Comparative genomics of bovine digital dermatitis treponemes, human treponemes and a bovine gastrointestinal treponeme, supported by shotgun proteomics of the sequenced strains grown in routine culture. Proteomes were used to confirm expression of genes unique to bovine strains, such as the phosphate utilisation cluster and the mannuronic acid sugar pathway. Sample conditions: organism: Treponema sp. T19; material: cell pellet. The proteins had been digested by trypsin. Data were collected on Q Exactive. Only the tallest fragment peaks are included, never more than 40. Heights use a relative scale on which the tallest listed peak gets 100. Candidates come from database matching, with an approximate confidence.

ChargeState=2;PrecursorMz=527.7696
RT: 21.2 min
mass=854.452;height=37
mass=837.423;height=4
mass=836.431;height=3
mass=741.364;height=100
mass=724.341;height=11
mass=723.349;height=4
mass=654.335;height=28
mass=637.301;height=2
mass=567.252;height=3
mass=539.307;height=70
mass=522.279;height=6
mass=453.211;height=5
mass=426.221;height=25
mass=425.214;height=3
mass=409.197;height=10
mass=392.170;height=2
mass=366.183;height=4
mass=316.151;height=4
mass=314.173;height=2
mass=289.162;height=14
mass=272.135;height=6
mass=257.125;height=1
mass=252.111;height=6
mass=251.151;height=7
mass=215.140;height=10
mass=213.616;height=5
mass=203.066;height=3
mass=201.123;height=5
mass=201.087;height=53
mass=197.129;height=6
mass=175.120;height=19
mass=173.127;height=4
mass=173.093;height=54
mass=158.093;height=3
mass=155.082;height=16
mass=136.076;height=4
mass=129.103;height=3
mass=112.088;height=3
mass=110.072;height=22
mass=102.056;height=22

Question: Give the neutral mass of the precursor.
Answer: 1053.525 Da, which is the difference m/z − 1.00728 multiplied by 2.

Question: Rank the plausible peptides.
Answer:
1. AEISDLHNR, probability 99%

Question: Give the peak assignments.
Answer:
y1: 175.120
y2: 289.162
y3: 426.221
y4: 539.307
y5: 654.335
y6: 741.364
y7: 854.452
b2: 201.087
b3: 314.173
y1-NH3: 158.093
y2-NH3: 272.135
y3-NH3: 409.197
y4-NH3: 522.279
y5-NH3: 637.301
y6-H2O: 723.349
y6-NH3: 724.341
y7-NH3: 837.423
a2: 173.093
int. IS-CO: 173.127
int. IS: 201.123
int. SD: 203.066
int. LH: 251.151
int. HN: 252.111
int. ISD: 316.151
int. SDLH: 453.211
immonium E: 102.056
immonium H: 110.072
immonium R-NH3: 112.088

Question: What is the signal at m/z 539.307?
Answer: m/z 539.307 is identified as y4, representing the last 4 residues (LHNR), charge 1+.

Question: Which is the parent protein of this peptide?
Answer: ABC transporter domain-containing protein (HMPREF9195_02272, A0AA87NKU6, Treponema medium), residues 175 to 183.

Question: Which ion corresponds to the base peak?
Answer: m/z 741.364 corresponds to y6, i.e. the last 6 residues (SDLHNR), charge 1+.